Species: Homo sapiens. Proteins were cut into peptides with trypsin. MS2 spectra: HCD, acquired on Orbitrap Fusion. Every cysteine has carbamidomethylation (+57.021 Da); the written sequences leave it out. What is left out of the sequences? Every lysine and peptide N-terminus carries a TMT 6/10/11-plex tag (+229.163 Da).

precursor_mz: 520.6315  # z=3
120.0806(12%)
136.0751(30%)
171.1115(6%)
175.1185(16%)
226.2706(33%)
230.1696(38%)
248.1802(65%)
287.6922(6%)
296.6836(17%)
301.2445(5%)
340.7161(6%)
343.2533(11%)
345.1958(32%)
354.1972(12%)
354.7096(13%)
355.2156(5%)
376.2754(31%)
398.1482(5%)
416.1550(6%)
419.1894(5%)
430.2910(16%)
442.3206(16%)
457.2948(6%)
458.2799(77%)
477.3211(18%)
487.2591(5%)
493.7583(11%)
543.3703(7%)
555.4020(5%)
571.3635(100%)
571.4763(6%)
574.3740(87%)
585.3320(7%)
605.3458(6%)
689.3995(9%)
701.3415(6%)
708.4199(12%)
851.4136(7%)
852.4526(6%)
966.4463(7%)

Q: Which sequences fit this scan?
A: DIIHYDPTK
Reliability: 99%
Next best: n/a

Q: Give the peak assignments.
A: imm. Y 136.0751 | intact tag 230.1696 | y_3^2 287.6922 | b_1 345.1958 | y_1 376.2754 | int(HYD) 416.1550 | b_2 458.2799 | y_2 477.3211 | b_6^2 493.7583 | a_3 543.3703 | b_3 571.3635 | y_3 574.3740 | y_4 689.3995 | b_4 708.4199

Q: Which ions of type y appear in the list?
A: y1, y2, y3 and y4.

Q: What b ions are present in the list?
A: b1, b2, b3, b4 and b6.

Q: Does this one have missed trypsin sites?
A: Missed cleavages: none.